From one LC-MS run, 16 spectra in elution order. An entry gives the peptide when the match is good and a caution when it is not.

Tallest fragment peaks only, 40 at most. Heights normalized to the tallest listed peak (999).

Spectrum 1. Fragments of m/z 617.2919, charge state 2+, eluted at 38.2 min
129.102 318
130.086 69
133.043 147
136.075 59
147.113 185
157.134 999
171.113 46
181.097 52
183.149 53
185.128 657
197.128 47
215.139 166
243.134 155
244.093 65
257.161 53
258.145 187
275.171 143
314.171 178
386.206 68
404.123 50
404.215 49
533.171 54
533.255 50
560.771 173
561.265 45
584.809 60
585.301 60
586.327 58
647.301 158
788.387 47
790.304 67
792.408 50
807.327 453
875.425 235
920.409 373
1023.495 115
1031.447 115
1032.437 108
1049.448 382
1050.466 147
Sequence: ALELC[Carbamidomethyl]NEEQK (99%)
Elemental formula: C50H84N14O20S | Calculated mass: 1232.5707 Da | Explained intensity: 80% | From protein: Farnesyl pyrophosphate synthase (FPS1, O65004) | Taxon: Solanum lycopersicum
Fragment matches:
  129.102 y1-H2O
  130.086 y1-NH3
  133.043 imm C(cam)
  147.113 y1
  157.134 a2
  185.128 b2
  215.139 internal-LE-CO
  243.134 internal-LE
  244.093 internal-NE
  257.161 y2-H2O
  258.145 y2-NH3
  275.171 y2
  314.171 b3
  386.206 y3-H2O
  404.123 internal-C[Carbamidomethyl]NE
  404.215 y3
  533.255 y4
  647.301 y5
  790.304 y6-NH3
  807.327 y6
  920.409 y7
  1031.447 y8-H2O
  1032.437 y8-NH3
  1049.448 y8

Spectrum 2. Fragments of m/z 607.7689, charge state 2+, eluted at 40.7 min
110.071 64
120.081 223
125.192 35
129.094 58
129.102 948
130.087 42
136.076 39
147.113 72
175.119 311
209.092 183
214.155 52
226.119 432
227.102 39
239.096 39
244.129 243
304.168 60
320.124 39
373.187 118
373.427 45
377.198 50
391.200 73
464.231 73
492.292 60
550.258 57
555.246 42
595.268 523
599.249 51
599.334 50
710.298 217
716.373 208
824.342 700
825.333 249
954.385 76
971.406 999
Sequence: DKFNDMSAMR (99%)
Elemental formula: C49H79N15O17S2 | Calculated mass: 1213.5220 Da | Explained intensity: 65% | From protein: Uncharacterized protein (LOC109119983, A0A3Q7EIJ5) | Taxon: Solanum lycopersicum
Fragment matches:
  120.081 imm F
  175.119 y1
  226.119 b2-H2O
  227.102 b2-NH3
  244.129 b2
  373.187 b3-H2O
  377.198 y3
  391.200 b3
  464.231 y4
  550.258 y9++
  595.268 y5
  599.249 p-NH3++
  710.298 y6
  824.342 y7
  954.385 y8-NH3
  971.406 y8

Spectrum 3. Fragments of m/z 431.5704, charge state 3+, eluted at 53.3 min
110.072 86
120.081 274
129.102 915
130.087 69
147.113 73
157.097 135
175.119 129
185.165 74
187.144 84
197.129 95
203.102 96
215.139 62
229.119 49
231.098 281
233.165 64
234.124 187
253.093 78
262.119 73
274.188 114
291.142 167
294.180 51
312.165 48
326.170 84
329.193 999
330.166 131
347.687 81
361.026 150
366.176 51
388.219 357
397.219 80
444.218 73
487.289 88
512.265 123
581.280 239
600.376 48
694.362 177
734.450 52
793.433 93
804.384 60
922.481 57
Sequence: GVITEVIHDPGR (99%)
Elemental formula: C56H93N17O18 | Calculated mass: 1291.6884 Da | Explained intensity: 70%
Fragment matches:
  110.072 imm H
  129.102 a2
  157.097 b2
  175.119 y1
  187.144 internal-IT-CO
  197.129 internal-IT-H2O
  203.102 internal-TE-CO
  215.139 internal-IT
  229.119 internal-EV
  231.098 internal-TE
  253.093 internal-HD
  291.142 y5++
  312.165 y3-NH3
  329.193 y3
  330.166 internal-TEV
  347.687 y6++
  366.176 internal-IHD
  397.219 y7++
  444.218 y4
  512.265 y9++
  581.280 y5
  694.362 y6
  793.433 y7
  922.481 y8

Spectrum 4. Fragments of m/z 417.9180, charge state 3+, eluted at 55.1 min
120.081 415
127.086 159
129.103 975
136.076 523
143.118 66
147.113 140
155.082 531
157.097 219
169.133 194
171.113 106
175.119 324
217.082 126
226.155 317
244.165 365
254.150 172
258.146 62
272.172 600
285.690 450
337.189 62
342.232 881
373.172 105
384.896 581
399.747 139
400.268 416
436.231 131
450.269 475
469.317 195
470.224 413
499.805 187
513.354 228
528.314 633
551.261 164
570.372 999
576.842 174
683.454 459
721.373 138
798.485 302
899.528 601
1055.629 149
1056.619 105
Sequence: VPGVTDLGLKPR (99%)
Elemental formula: C56H98N16O16 | Calculated mass: 1250.7347 Da | Explained intensity: 83% | From protein: Uncharacterized protein (A0A3Q7JDN9) | Taxon: Solanum lycopersicum
Fragment matches:
  127.086 internal-PG-CO
  129.103 internal-GV-CO
  143.118 internal-LG-CO
  155.082 internal-PG
  157.097 internal-GV
  169.133 a2
  171.113 internal-LG
  175.119 y1
  217.082 internal-TD
  226.155 a3
  254.150 b3
  258.146 internal-GVT
  272.172 y2
  285.690 y5++
  342.232 y6++
  373.172 internal-GVTD
  384.896 y11+++
  399.747 y7++
  400.268 y3
  450.269 y8++
  470.224 internal-PGVTD
  499.805 y9++
  513.354 y4
  528.314 y10++
  570.372 y5
  576.842 y11++
  683.454 y6
  798.485 y7
  899.528 y8
  1055.629 y10

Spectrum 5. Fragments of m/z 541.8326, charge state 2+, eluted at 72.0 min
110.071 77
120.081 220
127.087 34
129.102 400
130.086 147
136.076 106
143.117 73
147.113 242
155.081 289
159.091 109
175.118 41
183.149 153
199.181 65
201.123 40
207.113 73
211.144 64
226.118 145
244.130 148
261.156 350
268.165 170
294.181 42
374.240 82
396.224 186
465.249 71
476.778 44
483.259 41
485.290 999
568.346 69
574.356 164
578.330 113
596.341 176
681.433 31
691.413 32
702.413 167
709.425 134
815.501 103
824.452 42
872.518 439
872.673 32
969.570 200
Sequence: IPGLQSLINK (99%)
Elemental formula: C49H87N13O14 | Calculated mass: 1081.6495 Da | Explained intensity: 82%
Fragment matches:
  127.087 internal-PG-CO
  129.102 y1-H2O
  130.086 y1-NH3
  147.113 y1
  155.081 internal-PG
  183.149 a2
  201.123 internal-SL
  211.144 b2
  244.130 y2-NH3
  261.156 y2
  268.165 b3
  374.240 y3
  396.224 internal-PGLQ
  476.778 y9-NH3++
  483.259 internal-PGLQS
  485.290 y9++
  568.346 a6
  574.356 y5
  578.330 b6-H2O
  596.341 b6
  681.433 a7
  691.413 b7-H2O
  702.413 y6
  709.425 b7
  815.501 y7
  872.518 y8
  969.570 y9

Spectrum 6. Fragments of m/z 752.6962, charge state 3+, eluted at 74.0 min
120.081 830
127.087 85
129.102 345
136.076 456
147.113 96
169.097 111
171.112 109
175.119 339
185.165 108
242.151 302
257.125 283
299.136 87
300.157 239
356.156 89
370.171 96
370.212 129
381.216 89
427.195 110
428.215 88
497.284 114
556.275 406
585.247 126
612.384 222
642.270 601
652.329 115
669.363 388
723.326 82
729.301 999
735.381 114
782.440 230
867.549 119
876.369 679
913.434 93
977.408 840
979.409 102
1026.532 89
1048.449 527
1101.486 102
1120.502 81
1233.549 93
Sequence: ADIQQIIGPSNAATFSGYSC[Carbamidomethyl]R (99%)
Elemental formula: C96H150N28O33S | Calculated mass: 2255.0641 Da | Explained intensity: 81% | From protein: UDP-arabinopyranose mutase (A0A3Q7G570) | Taxon: Solanum lycopersicum
Fragment matches:
  120.081 imm F
  136.076 imm Y
  171.112 internal-IG
  175.119 y1
  242.151 internal-IQ
  257.125 internal-QQ
  299.136 internal-PSN
  300.157 b3
  356.156 internal-GPSN
  370.171 internal-PSNA
  370.212 internal-IQQ
  428.215 b4
  556.275 b5
  585.247 y4
  642.270 y5
  652.329 b6-NH3
  669.363 b6
  729.301 y6
  782.440 b7
  876.369 y7
  977.408 y8
  1048.449 y9
  1101.486 y10-H2O
  1233.549 y11

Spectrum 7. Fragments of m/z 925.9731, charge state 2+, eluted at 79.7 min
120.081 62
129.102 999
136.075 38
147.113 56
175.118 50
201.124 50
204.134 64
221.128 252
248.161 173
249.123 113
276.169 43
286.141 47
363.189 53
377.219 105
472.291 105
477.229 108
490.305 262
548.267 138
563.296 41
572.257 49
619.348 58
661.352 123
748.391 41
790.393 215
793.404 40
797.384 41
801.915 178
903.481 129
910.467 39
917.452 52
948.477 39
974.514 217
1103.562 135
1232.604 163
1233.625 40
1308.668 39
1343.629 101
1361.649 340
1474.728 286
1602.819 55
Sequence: TFKIEEEAIELANDTK (99%)
Elemental formula: C81H131N19O30 | Calculated mass: 1849.9309 Da | Explained intensity: 90% | From protein: Aminoaldehyde dehydrogenase 2 (AMADH2, B6ECN9) | Taxon: Solanum lycopersicum
Fragment matches:
  120.081 imm F
  129.102 y1-H2O
  147.113 y1
  221.128 a2
  248.161 y2
  249.123 b2
  276.169 internal-FK
  363.189 y3
  377.219 b3
  472.291 b4-H2O
  477.229 y4
  490.305 b4
  548.267 y5
  619.348 b5
  661.352 y6
  748.391 b6
  790.393 y7
  793.404 b14-H2O++
  801.915 y14++
  903.481 y8
  917.452 p-NH3++
  948.477 b8
  974.514 y9
  1103.562 y10
  1232.604 y11
  1343.629 y12-H2O
  1361.649 y12
  1474.728 y13
  1602.819 y14

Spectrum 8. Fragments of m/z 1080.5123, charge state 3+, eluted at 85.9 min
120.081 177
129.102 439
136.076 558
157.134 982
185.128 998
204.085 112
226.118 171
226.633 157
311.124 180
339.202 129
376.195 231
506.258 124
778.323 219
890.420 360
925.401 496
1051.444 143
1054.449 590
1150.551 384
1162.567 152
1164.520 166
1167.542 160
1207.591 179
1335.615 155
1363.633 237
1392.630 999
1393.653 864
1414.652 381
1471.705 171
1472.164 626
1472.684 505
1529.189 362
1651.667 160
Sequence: AIIDTGDEYEQLLKEEPQIEFSGEEGSGR (90%)
Elemental formula: C139H215N35O54 | Calculated mass: 3238.5154 Da | Explained intensity: 51% | From protein: Matrin-type domain-containing protein (LOC101254575, A0A3Q7FN63) | Taxon: Solanum lycopersicum
Fragment matches:
  120.081 imm F
  136.076 imm Y
  157.134 a2
  185.128 b2
  226.118 internal-PQ
  339.202 internal-PQI
  376.195 y4
  778.323 y8
  925.401 y9
  1054.449 y10
  1167.542 y11
  1363.633 y24++
  1392.630 y13

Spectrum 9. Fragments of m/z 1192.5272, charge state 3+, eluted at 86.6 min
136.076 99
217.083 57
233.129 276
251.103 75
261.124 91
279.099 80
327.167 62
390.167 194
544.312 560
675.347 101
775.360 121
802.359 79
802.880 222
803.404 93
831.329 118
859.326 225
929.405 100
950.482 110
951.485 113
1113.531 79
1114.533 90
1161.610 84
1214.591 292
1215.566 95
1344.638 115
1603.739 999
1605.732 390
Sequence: DYIGTGSVYGTPDSGGEC[Carbamidomethyl]GVPYETYFQMPTQAK (90%)
Elemental formula: C157H227N37O55S2 | Calculated mass: 3574.5545 Da | Explained intensity: 70% | From protein: Purple acid phosphatase (A0A3Q7EGU6) | Taxon: Solanum lycopersicum
Fragment matches:
  136.076 imm Y
  233.129 internal-PY-CO
  251.103 a2
  261.124 internal-PY
  279.099 b2
  327.167 internal-PTQ
  390.167 internal-PYE
  544.312 y5
  675.347 y6
  775.360 b8-H2O
  803.404 y7
  950.482 y8
  951.485 y8 M+1
  1113.531 y9
  1114.533 y9 M+1
  1214.591 y10
  1603.739 y13

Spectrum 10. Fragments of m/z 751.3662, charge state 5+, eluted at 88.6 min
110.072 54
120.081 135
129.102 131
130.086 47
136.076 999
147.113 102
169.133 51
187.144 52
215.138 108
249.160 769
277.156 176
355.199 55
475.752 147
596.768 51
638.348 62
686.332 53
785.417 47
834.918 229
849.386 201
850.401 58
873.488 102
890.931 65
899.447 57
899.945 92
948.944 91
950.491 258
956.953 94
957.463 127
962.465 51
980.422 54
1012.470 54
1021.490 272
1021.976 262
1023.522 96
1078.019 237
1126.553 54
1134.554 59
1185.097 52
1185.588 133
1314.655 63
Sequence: YIYGGHVATYMQTLIEDEPEKYQTHFSQYIK (90%)
Elemental formula: C173H250N40O52S | Calculated mass: 3751.7868 Da | Explained intensity: 72% | From protein: Large ribosomal subunit protein uL18 C-terminal eukaryotes domain-containing protein (LOC101262823, A0A3Q7H274) | Taxon: Solanum lycopersicum
Fragment matches:
  110.072 imm H
  120.081 imm F
  129.102 y1-H2O
  130.086 y1-NH3
  136.076 imm Y
  147.113 y1
  187.144 internal-TL-CO
  215.138 internal-TL
  249.160 a2
  277.156 b2
  355.199 internal-PEK
  638.348 y5
  785.417 y6
  834.918 y13++
  890.931 y14-NH3++
  899.447 y14++
  899.945 y14++ M+1
  956.953 y15++
  962.465 b9
  1012.470 y16-H2O++
  1021.490 y16++
  1023.522 y8
  1078.019 y17++
  1134.554 y18++
  1185.097 y19++
  1314.655 y10

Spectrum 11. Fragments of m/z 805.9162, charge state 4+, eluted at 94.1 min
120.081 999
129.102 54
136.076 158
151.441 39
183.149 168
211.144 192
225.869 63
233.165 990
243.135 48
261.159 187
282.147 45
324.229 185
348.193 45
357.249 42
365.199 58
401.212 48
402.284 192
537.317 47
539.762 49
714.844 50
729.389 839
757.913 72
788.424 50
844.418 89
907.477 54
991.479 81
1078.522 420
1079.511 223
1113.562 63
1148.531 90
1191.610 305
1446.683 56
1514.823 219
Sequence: FISAIEEFNNKNPTTPLLISFDPDDVRK (90%)
Elemental formula: C146H226N36O46 | Calculated mass: 3219.6452 Da | Explained intensity: 87% | From protein: Amidase domain-containing protein (LOC101267850, A0A3Q7FBW3) | Taxon: Solanum lycopersicum
Fragment matches:
  120.081 imm F
  129.102 y1-H2O
  183.149 internal-PL-CO
  211.144 internal-PL
  233.165 a2
  243.135 internal-IE
  261.159 b2
  282.147 y7+++
  324.229 internal-PLL
  348.193 b3
  365.199 y6++
  401.212 b4-H2O
  402.284 y3
  539.762 y9++
  729.389 y6
  757.913 y13++
  844.418 y7
  907.477 y16++
  991.479 y8
  1078.522 y9
  1148.531 b10-NH3
  1191.610 y10
  1514.823 y13

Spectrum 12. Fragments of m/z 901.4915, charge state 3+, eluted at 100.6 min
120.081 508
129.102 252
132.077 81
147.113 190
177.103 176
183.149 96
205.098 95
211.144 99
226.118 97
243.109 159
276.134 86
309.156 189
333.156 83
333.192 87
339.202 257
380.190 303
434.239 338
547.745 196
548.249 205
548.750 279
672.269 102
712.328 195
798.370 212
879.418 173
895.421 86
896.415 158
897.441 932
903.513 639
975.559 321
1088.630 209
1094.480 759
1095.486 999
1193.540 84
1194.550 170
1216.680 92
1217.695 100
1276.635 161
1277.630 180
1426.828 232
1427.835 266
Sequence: GKPASGDGGAVPPNAPLQISLELVTWK (90%)
Elemental formula: C122H196N32O37 | Calculated mass: 2701.4439 Da | Explained intensity: 49% | From protein: peptidylprolyl isomerase (FKBP62b, A0A3Q7I412) | Taxon: Solanum lycopersicum
Fragment matches:
  129.102 y1-H2O
  147.113 y1
  309.156 internal-PPN
  333.192 y2
  339.202 internal-PLQ
  380.190 internal-PPNA
  434.239 y3
  798.370 b10
  897.441 b11
  903.513 y16++
  975.559 y8
  1088.630 y9
  1216.680 y10
  1276.635 b15
  1277.630 b15 M+1
  1426.828 y12
  1427.835 y12 M+1

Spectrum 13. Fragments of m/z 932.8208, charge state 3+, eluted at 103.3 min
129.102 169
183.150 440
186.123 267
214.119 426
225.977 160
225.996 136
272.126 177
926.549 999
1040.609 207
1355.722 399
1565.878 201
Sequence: NVASVGGNIC[Carbamidomethyl]TASPISDLNPLWIAAGAK (60%)
Fragment matches:
  129.102 y1-H2O
  186.123 a2
  214.119 b2
  926.549 y9
  1040.609 y10
  1355.722 y13
  1565.878 y15

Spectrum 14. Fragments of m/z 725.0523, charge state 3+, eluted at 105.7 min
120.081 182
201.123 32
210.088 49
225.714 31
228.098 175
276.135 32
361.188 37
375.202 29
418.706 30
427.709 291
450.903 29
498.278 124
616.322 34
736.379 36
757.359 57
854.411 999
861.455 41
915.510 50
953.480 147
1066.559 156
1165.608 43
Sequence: ASSLGAFLNFVLVPGSDVHSR (90%)
Elemental formula: C98H153N27O29 | Calculated mass: 2172.1328 Da | Explained intensity: 88% | From protein: Probable 26S proteasome non-ATPase regulatory subunit 3 (LOC101244534, A0A3Q7EUS0) | Taxon: Solanum lycopersicum
Fragment matches:
  120.081 imm F
  201.123 internal-SL
  228.098 b3-H2O
  276.135 internal-GAF
  361.188 internal-NFV
  375.202 internal-FLN
  418.706 y8-H2O++
  427.709 y8++
  498.278 y4
  757.359 y7
  854.411 y8
  953.480 y9
  1066.559 y10

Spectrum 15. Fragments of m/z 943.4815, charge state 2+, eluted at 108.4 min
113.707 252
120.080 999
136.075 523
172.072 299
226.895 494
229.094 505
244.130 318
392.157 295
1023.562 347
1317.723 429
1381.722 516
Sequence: NGGYLPFNPLGVLM[Oxidation]SYK (90%)
Elemental formula: C88H132N20O24S | Calculated mass: 1884.9444 Da | Explained intensity: 79% | From protein: Histone-lysine N-methyltransferase, H3 lysine-9 specific SUVH1 (LOC101258606, A0A3Q7IJC6) | Taxon: Solanum lycopersicum
Fragment matches:
  120.080 imm F
  136.075 imm Y
  172.072 b2
  229.094 b3
  392.157 b4
  1023.562 y9
  1317.723 y12-CH4SO
  1381.722 y12

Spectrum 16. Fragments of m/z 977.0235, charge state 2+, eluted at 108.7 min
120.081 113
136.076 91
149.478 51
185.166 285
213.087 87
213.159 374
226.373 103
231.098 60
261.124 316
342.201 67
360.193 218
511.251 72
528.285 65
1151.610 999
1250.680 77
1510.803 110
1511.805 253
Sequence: VLETPYVPGENLISFFK (90%)
Elemental formula: C94H141N19O26 | Calculated mass: 1952.0295 Da | Explained intensity: 88% | From protein: Pentacotripeptide-repeat region of PRORP domain-containing protein (LOC101258511, A0A3Q7IPQ8) | Taxon: Solanum lycopersicum
Fragment matches:
  120.081 imm F
  136.076 imm Y
  185.166 a2
  213.087 internal-ET-H2O
  213.159 b2
  231.098 internal-ET
  261.124 internal-PY
  342.201 b3
  360.193 internal-PYV
  511.251 y4-NH3
  528.285 y4
  1151.610 y10
  1250.680 y11
  1510.803 y13

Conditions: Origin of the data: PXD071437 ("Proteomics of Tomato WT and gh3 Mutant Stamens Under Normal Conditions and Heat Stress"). Sampled organism(s): Solanum lycopersicum. Recorded for this sample: strain: Micro-Tom; material: stamens from 10 mm floral buds. enzyme=trypsin. MS used: Q Exactive.